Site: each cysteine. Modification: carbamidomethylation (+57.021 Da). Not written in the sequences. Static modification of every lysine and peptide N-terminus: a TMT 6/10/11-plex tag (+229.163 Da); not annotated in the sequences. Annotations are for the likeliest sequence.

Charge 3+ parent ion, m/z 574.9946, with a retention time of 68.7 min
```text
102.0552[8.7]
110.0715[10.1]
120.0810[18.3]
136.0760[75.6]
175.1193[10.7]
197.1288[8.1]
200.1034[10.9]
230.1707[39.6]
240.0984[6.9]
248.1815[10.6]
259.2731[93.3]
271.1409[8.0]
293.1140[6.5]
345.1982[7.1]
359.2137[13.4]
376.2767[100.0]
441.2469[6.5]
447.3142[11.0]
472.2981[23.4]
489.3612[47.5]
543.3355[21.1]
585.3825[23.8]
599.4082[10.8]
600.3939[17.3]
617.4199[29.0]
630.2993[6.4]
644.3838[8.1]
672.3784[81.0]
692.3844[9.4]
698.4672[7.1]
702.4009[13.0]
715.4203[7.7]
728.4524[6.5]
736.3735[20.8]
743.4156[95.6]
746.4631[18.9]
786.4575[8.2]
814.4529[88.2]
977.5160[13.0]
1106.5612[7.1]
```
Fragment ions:
376.2767	y1 +K
489.3612	y2 +L
617.4199	y3 +Q
746.4631	y4 +E
359.2137	b1 +E
472.2981	b2 +L
543.3355	b3 +A
672.3784	b4 +E
743.4156	b5 +A
814.4529	b6 +A
977.5160	b7 +Y
1106.5612	b8 +E
599.4082	y3-H2O
600.3939	y3-NH3
728.4524	y4-H2O
644.3838	a4
715.4203	a5
786.4575	a6
293.1140	internal YE
102.0552	immonium E
136.0760	immonium Y
230.1707	cleaved tag
Assignment: ELAEAAYEQLK, 0.99
Modifications: only the fixed ones | Elemental formula: C72[13C]8H129N15[15N]2O24 | Theoretical neutral mass: 1721.9605 Da | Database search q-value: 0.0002 | Source protein: Uncharacterized aminotransferase YhxA (yhxA, P33189) | Species: Bacillus subtilis | Neutral mass: 1721.962 Da | Order not fixed by the main ion series: none

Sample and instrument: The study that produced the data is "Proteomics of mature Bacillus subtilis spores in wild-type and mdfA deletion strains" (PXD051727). The sample was prepared from Bacillus subtilis PY79. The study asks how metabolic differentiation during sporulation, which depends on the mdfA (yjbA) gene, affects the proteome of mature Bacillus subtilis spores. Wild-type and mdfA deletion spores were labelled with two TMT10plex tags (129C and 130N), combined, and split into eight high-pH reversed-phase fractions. Recorded for this sample: strain: PY79; material: mature spores; extract: high pH reversed-phase peptide fraction; fraction: 2. Proteolysis was carried out with trypsin. The instrument in this experiment was Orbitrap Fusion.